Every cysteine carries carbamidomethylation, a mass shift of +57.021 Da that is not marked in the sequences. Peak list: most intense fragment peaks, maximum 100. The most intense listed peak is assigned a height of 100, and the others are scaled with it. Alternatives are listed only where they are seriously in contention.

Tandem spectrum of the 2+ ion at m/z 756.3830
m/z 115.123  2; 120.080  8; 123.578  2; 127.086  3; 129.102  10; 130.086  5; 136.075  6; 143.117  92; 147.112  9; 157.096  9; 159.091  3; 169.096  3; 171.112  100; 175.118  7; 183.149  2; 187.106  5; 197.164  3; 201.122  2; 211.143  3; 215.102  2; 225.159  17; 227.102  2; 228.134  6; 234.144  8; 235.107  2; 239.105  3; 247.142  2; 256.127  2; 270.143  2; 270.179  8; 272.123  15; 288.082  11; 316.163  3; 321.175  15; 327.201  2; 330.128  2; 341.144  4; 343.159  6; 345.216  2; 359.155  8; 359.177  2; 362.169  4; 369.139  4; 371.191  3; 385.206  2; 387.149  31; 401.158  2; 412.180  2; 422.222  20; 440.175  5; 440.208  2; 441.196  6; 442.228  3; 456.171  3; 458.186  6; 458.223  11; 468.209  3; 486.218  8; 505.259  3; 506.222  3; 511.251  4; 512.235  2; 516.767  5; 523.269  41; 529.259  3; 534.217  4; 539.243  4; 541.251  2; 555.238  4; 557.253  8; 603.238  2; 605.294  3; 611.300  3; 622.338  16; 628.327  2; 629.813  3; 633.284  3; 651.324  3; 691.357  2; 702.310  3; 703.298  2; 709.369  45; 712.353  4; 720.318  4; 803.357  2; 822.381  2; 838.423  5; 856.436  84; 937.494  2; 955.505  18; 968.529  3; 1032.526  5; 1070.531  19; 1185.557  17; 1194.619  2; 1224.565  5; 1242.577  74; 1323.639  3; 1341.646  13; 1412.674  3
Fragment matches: 147.112 -> y1 +K; 234.144 -> y2 +S; 321.175 -> y3 +S; 422.222 -> y4 +T; 523.269 -> y5 +T; 622.338 -> y6 +V; 709.369 -> y7 +S; 856.436 -> y8 +F; 955.505 -> y9 +V; 1070.531 -> y10 +D; 1185.557 -> y11 +D; 1242.577 -> y12 +G; 1341.646 -> y13 +V; 1412.674 -> y14 +A; 171.112 -> b2 +VA; 270.179 -> b3 +V; 327.201 -> b4 +G; 442.228 -> b5 +D; 557.253 -> b6 +D; 129.102 -> y1-H2O; 130.086 -> y1-NH3; 505.259 -> y5-H2O; 691.357 -> y7-H2O; 838.423 -> y8-H2O; 937.494 -> y9-H2O; 1224.565 -> y12-H2O; 1323.639 -> y13-H2O; 539.243 -> b6-H2O; 143.117 -> a2; 529.259 -> a6; 157.096 -> int(VG); 169.096 -> int(SV-H2O); 187.106 -> int(SV); 201.122 -> int(VT); 215.102 -> int(DV); 228.134 -> int(AVG); 235.107 -> int(FS); 247.142 -> int(VF); 272.123 -> int(VGD); 288.082 -> int(GDD); 330.128 -> int(DDV); 343.159 -> int(AVGD); 362.169 -> int(DVF); 387.149 -> int(VGDD); 120.080 -> Imm-F
Proposed peptides:
#1 VAVGDDVFSVTTSSK, 99%
Calculated monoisotopic mass: 1510.7515 Da
Mass error: -0.0 ppm
Precursor neutral mass: 1510.751 Da
Residues the ladder does not order: none

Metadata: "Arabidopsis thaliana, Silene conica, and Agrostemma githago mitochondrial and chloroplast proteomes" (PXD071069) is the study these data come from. Peptides were generated by digestion with trypsin. Setup: Q Exactive HF, HCD.